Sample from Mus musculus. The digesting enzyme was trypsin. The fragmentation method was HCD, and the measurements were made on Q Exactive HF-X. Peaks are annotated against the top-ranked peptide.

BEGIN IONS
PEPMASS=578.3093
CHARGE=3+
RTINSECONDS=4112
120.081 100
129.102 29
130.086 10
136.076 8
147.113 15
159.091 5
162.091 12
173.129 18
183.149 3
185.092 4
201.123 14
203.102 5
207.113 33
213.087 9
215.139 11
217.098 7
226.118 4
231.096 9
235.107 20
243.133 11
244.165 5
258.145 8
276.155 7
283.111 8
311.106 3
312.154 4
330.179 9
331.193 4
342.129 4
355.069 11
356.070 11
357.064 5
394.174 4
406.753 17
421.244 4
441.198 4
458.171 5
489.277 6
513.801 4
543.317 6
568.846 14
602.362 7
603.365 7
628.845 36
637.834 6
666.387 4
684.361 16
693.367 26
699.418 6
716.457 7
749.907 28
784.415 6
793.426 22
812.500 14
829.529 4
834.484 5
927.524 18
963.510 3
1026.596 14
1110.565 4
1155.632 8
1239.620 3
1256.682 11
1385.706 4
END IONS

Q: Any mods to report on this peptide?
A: No, none to report.

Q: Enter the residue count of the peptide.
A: The peptide is 15 residues long.

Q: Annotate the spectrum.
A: 147.113 [y1], 276.155 [y2], 543.317 [y5], 699.418 [y6], 812.500 [y7], 406.753 [y7²⁺], 927.524 [y8], 1026.596 [y9], 513.801 [y9²⁺], 1155.632 [y10], 1256.682 [y11], 628.845 [y11²⁺], 693.367 [y12²⁺], 749.907 [y13²⁺], 793.426 [y14²⁺], 235.107 [b2], 129.102 [y1-H2O], 130.086 [y1-NH3], 258.145 [y2-H2O], 684.361 [y12-H2O²⁺], 784.415 [y14-H2O²⁺], 217.098 [b2-H2O], 330.179 [b3-H2O], 207.113 [a2], 173.129 [int. SL-CO], 201.123 [int. SL], 203.102 [int. ET-CO], 213.087 [int. ET-H2O], 215.139 [int. LE-CO], 231.096 [int. ET], 243.133 [int. LE], 120.081 [immonium F]

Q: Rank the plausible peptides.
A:
1) FSLETEVDLRGPLEK | 0.99

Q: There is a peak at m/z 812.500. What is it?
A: The peak at m/z 812.500 is assigned to y7, which represents the last 7 residues (LRGPLEK), charge 1+.

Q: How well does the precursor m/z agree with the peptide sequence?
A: Calculation gives m/z 578.3087, hence an error of +1.0 ppm.